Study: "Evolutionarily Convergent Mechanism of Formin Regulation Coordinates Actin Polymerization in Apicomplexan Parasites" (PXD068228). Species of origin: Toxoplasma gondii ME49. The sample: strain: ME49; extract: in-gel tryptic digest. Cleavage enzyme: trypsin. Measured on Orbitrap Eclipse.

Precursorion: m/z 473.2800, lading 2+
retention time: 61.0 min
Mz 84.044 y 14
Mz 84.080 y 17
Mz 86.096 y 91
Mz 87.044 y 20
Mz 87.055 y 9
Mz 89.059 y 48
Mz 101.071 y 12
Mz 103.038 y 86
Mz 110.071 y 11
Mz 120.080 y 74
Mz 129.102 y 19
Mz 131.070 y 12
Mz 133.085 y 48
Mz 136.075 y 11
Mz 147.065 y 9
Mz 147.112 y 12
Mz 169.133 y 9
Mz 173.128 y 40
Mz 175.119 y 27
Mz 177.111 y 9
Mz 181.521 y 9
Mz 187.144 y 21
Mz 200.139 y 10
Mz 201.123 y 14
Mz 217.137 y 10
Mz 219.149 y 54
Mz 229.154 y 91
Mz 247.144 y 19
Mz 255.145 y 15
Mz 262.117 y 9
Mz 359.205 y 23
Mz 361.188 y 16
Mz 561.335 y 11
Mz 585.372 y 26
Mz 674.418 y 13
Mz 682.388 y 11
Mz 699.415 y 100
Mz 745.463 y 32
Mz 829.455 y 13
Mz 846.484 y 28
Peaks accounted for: 175.119 = y1 | 359.205 = y3 | 585.372 = y5 | 699.415 = y6 | 846.484 = y7 | 247.144 = b2 | 361.188 = b3 | 255.145 = y2-NH3 | 682.388 = y6-NH3 | 829.455 = y7-NH3 | 219.149 = a2 | 173.128 = int(IS-CO) | 201.123 = int(IS) | 262.117 = int(FN) | 86.096 = Imm-L/I | 87.055 = Imm-N | 120.080 = Imm-F
Putative peptide: VFNLISPR 99%
Mass error: +1.2 ppm
Share of listed intensity explained: 52%
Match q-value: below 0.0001
Source protein: Sodium:neurotransmitter symporter family protein (TGME49_264870, S8GH43)
Species: Toxoplasma gondii
Precursor neutral mass: 944.545 Da
Residues the ladder does not order: S6-P7